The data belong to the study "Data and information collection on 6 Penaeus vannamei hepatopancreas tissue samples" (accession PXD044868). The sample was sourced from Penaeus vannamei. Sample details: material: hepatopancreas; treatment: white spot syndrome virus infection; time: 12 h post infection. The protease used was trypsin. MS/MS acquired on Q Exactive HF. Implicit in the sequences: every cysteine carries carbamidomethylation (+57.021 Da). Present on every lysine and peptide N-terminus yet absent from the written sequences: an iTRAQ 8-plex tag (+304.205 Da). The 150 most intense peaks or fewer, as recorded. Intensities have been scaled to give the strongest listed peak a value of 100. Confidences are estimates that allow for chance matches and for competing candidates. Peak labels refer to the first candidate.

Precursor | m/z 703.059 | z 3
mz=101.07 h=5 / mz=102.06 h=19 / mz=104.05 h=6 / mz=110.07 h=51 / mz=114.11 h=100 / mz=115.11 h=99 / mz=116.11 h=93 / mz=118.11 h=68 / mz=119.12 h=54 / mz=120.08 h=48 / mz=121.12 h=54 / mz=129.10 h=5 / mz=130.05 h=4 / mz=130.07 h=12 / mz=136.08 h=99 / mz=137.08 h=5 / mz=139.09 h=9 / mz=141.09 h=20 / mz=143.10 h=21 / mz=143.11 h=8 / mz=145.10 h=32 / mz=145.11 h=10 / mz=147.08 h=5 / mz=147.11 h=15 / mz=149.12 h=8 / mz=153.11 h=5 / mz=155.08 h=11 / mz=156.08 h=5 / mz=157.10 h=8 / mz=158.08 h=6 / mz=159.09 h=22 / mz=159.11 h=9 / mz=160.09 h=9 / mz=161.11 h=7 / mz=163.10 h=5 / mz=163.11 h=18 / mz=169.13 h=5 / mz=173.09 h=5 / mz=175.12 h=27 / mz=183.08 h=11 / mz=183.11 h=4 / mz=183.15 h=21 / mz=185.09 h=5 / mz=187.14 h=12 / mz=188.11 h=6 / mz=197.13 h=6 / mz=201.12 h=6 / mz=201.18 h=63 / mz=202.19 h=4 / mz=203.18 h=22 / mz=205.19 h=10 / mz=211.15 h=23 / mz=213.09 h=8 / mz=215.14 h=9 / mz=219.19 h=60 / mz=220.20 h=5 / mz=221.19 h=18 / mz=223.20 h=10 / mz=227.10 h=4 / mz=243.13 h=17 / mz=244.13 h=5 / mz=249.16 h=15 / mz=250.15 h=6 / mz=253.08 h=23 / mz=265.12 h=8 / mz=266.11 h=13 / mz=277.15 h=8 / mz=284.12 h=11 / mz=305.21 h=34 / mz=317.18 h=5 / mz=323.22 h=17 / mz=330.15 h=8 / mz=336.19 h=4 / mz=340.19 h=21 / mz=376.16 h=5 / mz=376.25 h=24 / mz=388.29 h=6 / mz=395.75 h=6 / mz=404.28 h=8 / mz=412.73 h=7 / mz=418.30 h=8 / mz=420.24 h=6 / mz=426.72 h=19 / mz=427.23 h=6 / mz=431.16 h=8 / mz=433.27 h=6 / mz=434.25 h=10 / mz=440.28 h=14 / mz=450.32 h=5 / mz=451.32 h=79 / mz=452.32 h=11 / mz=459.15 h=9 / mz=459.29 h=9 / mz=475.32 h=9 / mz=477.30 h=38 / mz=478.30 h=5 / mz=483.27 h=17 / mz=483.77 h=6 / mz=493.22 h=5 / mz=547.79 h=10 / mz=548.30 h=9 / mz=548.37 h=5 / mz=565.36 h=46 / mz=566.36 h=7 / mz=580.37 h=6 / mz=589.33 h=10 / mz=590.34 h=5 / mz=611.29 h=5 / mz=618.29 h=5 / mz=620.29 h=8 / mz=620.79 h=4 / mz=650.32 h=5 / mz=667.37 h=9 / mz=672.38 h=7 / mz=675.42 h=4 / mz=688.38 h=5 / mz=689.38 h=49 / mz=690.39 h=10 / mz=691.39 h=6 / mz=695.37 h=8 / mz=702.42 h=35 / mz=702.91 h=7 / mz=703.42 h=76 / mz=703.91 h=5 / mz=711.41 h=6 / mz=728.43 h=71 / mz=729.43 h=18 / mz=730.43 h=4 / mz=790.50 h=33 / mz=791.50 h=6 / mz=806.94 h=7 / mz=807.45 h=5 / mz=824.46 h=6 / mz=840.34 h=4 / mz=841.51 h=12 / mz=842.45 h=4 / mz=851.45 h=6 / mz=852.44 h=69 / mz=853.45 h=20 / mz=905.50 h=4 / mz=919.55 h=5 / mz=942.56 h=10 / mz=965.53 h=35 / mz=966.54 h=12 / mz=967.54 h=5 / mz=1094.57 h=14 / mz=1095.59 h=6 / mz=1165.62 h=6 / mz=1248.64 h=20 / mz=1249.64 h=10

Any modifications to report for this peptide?
No.

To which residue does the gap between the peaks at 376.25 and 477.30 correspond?
The two peaks differ by 101.05; this matches threonine (T), residue mass 101.05.

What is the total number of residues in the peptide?
It has 13 residues.

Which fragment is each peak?
451.32 = y1, 565.36 = y2, 728.43 = y3, 841.51 = y4, 942.56 = y5, 376.25 = b1, 477.30 = b2, 689.38 = b4, 852.44 = b5, 965.53 = b6, 1094.57 = b7, 459.29 = b2-18, 1248.64 = b9-18, 102.06 = immonium E, 136.08 = immonium Y, 305.21 = cleaved tag, 114.11 = reporter ion, 115.11 = reporter ion, 116.11 = reporter ion, 118.11 = reporter ion, 119.12 = reporter ion, 121.12 = reporter ion, 137.08 = immonium Y isotope, 452.32 = y1 isotope, 478.30 = b2 isotope, 566.36 = y2 isotope, 690.39 = b4 isotope, 691.39 = b4 2nd isotope, 729.43 = y3 isotope, 730.43 = y3 2nd isotope, 853.45 = b5 isotope, 966.54 = b6 isotope, 967.54 = b6 2nd isotope, 1249.64 = b9-18 isotope

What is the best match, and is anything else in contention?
{"ATPDYLEATIYNK": 0.99}

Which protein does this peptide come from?
Delta(24)-sterol reductase (C7M84_022875, A0A3R7T0B8), residues 257 to 269.

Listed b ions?
b1, b2, b4, b5, b6 and b7.

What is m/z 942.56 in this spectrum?
m/z 942.56 is y5: the last 5 residues (TIYNK), charge 1+.